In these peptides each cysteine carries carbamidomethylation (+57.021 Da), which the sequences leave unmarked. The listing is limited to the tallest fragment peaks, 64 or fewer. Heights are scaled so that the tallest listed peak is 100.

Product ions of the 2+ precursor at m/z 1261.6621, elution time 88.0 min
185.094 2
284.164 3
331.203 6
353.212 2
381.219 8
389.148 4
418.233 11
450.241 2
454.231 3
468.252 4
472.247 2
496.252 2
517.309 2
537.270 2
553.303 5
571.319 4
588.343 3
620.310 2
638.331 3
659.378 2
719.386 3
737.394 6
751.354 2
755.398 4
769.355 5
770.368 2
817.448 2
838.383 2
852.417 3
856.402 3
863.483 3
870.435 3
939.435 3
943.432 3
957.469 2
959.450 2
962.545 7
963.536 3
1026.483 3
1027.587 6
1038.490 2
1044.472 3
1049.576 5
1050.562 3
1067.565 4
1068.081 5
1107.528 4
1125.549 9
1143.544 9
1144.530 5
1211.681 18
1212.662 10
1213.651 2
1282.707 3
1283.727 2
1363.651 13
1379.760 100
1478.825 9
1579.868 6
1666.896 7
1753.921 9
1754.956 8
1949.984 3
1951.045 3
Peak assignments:
mz,ion
331.203,y(3) +PSK
418.233,y(4) +S
517.309,y(5) +V
588.343,y(6) +A
659.378,y(7) +A
817.448,y(9) +SA
1027.587,y(11) +PL
1211.681,y(13) +PS
1282.707,y(14) +A
1379.760,y(15) +P
1478.825,y(16) +V
1579.868,y(17) +T
1666.896,y(18) +S
1753.921,y(19) +S
1067.565,y(23) 2+
389.148,b(3) +SWD
769.355,b(7)
856.402,b(8) +S
943.432,b(9) +S
1044.472,b(10) +T
1143.544,b(11) +V
571.319,y(6)-NH3
751.354,b(7)-H2O
838.383,b(8)-H2O
1125.549,b(11)-H2O
185.094,internal PS
284.164,internal SPV
381.219,internal PSPV
450.241,internal PAPSP
468.252,internal PSPVS
472.247,internal PVSST
553.303,internal PSPLSA
Candidates, best first:
  SWDPSPVSSTVPAPSPLSAAAVSPSK: confident, 99%
Mods: none
Elemental formula: C112H176N28O38
Calculated mass: 2521.2700 Da
Mass error: +15.7 ppm
Intensity explained: 68%
Cleavages seen: 15 of 25
Precursor neutral mass: 2521.310 Da
Peptide ends: one end was not made by the enzyme

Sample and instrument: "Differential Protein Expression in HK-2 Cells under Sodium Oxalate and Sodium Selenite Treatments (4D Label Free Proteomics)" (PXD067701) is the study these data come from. organism=Homo sapiens. Experimental condition: strain: HK-2; material: cells. Digestion protease: trypsin. These are HCD spectra acquired on Q Exactive.